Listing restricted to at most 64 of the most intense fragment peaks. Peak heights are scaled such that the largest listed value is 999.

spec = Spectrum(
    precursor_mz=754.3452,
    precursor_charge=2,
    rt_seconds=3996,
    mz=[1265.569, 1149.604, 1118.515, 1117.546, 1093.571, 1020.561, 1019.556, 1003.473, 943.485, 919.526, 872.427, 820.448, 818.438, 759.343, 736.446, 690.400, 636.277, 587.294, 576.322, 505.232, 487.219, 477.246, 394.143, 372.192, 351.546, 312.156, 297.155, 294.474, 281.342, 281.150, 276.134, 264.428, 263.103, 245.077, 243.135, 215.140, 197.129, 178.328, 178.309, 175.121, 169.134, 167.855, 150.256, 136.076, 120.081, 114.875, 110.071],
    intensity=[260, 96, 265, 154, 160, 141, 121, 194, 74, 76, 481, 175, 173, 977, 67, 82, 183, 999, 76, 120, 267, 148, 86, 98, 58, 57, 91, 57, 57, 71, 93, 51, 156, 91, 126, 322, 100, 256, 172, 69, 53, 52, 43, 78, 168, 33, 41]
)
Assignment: EIFDMIGDPNNSR
Assignment confidence: 99%
Theoretical neutral mass: 1506.6773 Da
Precursor error: -1.0 ppm
Share of listed intensity explained: 61%
Backbone bonds with an ion: 7 of 12
Order taken from the database: E1-I2, G7-D8, P9-S12
Peak labels: Imm-F = 120.081, y1 = 175.121, a2 = 215.140, b2 = 243.135, FD internal = 263.103, b3-H2O = 372.192, FDM internal = 394.143, b4-H2O = 487.219, b4 = 505.232, y5 = 587.294, b5 = 636.277, y7 = 759.343, y8 = 872.427, y9 = 1003.473, y10 = 1118.515, y11 = 1265.569

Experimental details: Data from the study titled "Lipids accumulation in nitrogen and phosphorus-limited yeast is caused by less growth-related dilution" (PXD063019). Organisms in this study: Yarrowia lipolytica and Rhodotorula toruloides. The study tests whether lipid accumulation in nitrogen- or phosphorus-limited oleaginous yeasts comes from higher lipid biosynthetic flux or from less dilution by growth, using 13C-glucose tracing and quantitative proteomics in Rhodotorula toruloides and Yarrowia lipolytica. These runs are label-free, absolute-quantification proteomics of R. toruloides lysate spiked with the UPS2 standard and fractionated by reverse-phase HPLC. Sample details: strain: IFO0880; material: cells; method: label-free data-dependent acquisition, Orbitrap Fusion Lumos. Proteolysis was carried out with trypsin. Which fragmentation method? HCD.